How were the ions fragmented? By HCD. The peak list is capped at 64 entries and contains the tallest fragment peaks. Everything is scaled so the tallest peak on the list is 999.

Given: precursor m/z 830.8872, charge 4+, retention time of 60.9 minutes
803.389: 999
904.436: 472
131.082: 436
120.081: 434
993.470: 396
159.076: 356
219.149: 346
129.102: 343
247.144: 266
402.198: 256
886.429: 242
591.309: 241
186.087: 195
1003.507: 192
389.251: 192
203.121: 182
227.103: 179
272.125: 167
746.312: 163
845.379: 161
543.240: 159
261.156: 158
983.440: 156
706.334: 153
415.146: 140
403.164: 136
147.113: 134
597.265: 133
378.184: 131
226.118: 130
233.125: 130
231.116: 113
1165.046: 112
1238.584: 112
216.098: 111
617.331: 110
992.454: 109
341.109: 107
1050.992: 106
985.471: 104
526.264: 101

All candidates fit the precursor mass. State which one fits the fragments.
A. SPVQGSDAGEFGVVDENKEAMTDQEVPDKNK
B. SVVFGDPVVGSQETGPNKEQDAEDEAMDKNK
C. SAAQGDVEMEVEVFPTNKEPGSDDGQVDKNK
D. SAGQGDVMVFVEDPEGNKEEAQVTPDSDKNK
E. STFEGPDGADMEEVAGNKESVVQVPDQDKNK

Which one? D, SAGQGDVMVFVEDPEGNKEEAQVTPDSDKNK. For the b and y ions, the match counts are 4 for A, 4 for B, 5 for C, 19 for D and 4 for E.

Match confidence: high
Fragment assignments:
* 147.113 = y1+
* 261.156 = y2+
* 131.082 = y2++
* 389.251 = y3+
* 591.309 = y5+
* 706.334 = y6+
* 803.389 = y7+
* 402.198 = y7++
* 904.436 = y8+
* 1003.507 = y9+
* 993.470 = y18++
* 1050.992 = y19++
* 1165.046 = y21++
* 1238.584 = y22++
* 159.076 = b2+
* 216.098 = b3+
* 746.312 = b8+
* 845.379 = b9+
* 992.454 = b10+
* 129.102 = y1-H2O+
* 886.429 = y8-H2O+
* 597.265 = b7-H2O+
* 186.087 = internal GQ
* 203.121 = internal VM-CO
* 219.149 = internal VF-CO
* 227.103 = internal PE
* 231.116 = internal VM
* 247.144 = internal VF
* 272.125 = internal GDV
* 378.184 = internal MVF
* 403.164 = internal GDVM
* 415.146 = internal PDSD
* 526.264 = internal PEGNK
* 543.240 = internal PDSDK
* 120.081 = imm. F